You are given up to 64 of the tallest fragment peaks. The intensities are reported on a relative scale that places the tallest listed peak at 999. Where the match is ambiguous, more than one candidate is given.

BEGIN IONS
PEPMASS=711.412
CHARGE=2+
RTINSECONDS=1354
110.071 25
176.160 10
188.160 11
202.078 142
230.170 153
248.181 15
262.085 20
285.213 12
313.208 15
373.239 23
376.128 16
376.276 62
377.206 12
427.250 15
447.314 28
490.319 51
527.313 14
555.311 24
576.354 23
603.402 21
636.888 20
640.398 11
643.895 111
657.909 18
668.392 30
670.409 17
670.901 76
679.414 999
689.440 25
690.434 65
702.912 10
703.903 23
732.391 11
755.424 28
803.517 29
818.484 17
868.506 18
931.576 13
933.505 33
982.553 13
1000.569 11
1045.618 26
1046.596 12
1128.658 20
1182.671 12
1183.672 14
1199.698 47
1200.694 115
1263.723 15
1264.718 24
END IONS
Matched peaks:
230.17 cleaved tag
376.28 y1
377.21 b1
427.25 b2-CH4SO
490.32 y2
555.31 b3-CH4SO
603.40 y3
668.39 b4-CH4SO
679.41 parent-CH4SO(2+)
690.43 y4
732.39 b4
755.42 b5-CH4SO
803.52 y5
868.51 b6-CH4SO
931.58 y6
982.55 b7-CH4SO
1045.62 y7
Best hit: (tmt)-M(ox)NQLSINK(tmt)
Estimated confidence: 90%
Mods: a TMT 6/10/11-plex tag on the N-terminus, oxidation on M1 and a TMT 6/10/11-plex tag on K8; Monoisotopic mass: 1420.8114 Da; Matched intensity: 61%; Bonds covered: 7 of 7; From protein: Type VI secretion system transmembrane protein TssO (EU348_11665, A0A411DN62); Order not shown by the fragments: none

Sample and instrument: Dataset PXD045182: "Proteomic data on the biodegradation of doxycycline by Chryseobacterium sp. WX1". The sample was sourced from Chryseobacterium sp. P567. The digest was prepared with trypsin. How were the spectra acquired? On Orbitrap Exploris 480, using HCD.